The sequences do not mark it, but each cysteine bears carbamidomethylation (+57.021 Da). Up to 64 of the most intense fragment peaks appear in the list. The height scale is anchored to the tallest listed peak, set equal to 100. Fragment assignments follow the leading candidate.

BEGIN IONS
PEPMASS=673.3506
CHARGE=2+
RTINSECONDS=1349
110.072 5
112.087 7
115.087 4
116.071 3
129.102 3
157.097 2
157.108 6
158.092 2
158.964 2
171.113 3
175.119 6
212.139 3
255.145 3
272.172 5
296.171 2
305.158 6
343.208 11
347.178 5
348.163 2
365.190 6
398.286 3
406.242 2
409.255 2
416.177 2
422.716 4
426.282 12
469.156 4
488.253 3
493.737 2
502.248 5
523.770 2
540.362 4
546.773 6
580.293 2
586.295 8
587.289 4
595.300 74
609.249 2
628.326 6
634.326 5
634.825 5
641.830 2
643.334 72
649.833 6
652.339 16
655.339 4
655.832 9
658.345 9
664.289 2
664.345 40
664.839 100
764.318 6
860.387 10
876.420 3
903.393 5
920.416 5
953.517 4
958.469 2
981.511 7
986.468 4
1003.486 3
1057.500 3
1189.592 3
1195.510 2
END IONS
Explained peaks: 175.119: y1 +R | 272.172: y2 +P | 343.208: y3 +A | 920.416: y9 | 171.113: b2 +LG | 426.282: b4 +VR | 1003.486: b10 | 502.248: b10^2 | 586.295: b12^2 +AP | 157.108: y1-H2O | 158.092: y1-NH3 | 255.145: y2-NH3 | 903.393: y9-NH3 | 409.255: b4-NH3 | 986.468: b10-NH3 | 493.737: b10-NH3^2 | 1057.500: b11-NH3 | 398.286: a4 | 664.345: parent-H2O^2 | 664.839: parent-NH3^2 | 112.087: R-NH3 immonium
Candidate: LGVRPSQGGEAPR + a sodium ion in place of a proton (+21.982 Da) (site open) (prob. 0.40)

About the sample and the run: Organism of origin: Mus musculus. Recorded for this sample: strain: CD1; material: plasma; extract: heparin-bound fraction; health: normal pancreas. Digestion of the proteins employed trypsin. Run on Q Exactive.